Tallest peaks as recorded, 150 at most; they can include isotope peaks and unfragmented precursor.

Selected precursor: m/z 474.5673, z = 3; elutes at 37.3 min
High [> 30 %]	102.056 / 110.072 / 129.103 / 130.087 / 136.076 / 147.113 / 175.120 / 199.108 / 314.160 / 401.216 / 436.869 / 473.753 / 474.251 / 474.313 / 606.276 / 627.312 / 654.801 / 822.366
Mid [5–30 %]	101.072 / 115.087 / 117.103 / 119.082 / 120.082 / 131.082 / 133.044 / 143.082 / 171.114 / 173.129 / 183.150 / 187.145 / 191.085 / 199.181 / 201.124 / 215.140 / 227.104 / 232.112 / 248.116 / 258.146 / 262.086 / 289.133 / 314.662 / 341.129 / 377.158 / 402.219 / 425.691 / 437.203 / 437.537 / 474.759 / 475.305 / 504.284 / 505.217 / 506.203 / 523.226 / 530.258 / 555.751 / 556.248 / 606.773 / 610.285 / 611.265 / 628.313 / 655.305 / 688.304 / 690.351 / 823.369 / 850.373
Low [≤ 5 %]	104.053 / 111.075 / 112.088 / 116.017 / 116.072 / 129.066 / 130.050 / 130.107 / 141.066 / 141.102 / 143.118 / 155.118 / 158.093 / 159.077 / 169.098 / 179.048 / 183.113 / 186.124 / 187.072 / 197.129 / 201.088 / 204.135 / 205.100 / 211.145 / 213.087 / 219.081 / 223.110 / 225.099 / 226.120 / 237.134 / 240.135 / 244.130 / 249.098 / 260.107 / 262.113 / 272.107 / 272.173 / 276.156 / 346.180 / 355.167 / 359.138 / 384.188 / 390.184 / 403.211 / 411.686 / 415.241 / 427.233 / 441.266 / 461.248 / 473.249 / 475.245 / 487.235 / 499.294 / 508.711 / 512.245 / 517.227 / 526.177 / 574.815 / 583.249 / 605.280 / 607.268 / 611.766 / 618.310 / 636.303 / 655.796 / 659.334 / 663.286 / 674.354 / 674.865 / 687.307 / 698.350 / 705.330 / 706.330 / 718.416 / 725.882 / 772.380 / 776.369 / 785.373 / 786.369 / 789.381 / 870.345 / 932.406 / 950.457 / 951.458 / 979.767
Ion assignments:
mz,ion
147.113,y(1) +K
276.156,y(2) +E
610.285,y(5) +GNY
822.366,y(7) +PD
411.686,y(7)++
950.457,y(8) +K
555.751,y(9)++ +C[+57.0215]
606.276,y(10)++ +T
654.801,y(11)++ +P
436.869,y(11)+++
211.145,b(2) +LP
129.103,y(1)-H2O
130.087,y(1)-NH3
258.146,y(2)-H2O
183.150,a(2)
341.129,internal-PTC[+57.0215]-H2O
359.138,internal-PTC[+57.0215]
390.184,internal-TC[+57.0215]K
487.235,internal-PTC[+57.0215]K
102.056,imm(E)
133.044,imm(C(cam))
136.076,imm(Y)
130.107,y(1)-H2O iso1
437.203,y(11)+++ iso1
437.537,y(11)+++ iso2
556.248,y(9)++ iso1
606.773,y(10)++ iso1
655.305,y(11)++ iso1
823.369,y(7) iso1
951.458,y(8) iso1
Sequences that fit: {"LPTC[+57.0215]KPDGNYEK": 0.99}
PTMs: carbamidomethylation on C4; Monoisotopic mass: 1420.6657 Da; Bonds covered: 8 of 11; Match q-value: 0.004; Taxon: Nematostella vectensis; Observed mass: 1420.680 Da; Termini: one end was not made by the enzyme

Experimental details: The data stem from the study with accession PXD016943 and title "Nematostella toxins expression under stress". The sample originates from Nematostella vectensis. Sample details: material: whole polyps (3 females pooled); strain: North Carolina population; treatment: control (20 °C, normal conditions). Proteolysis: trypsin. Spectra from Q Exactive, fragmentation method HCD.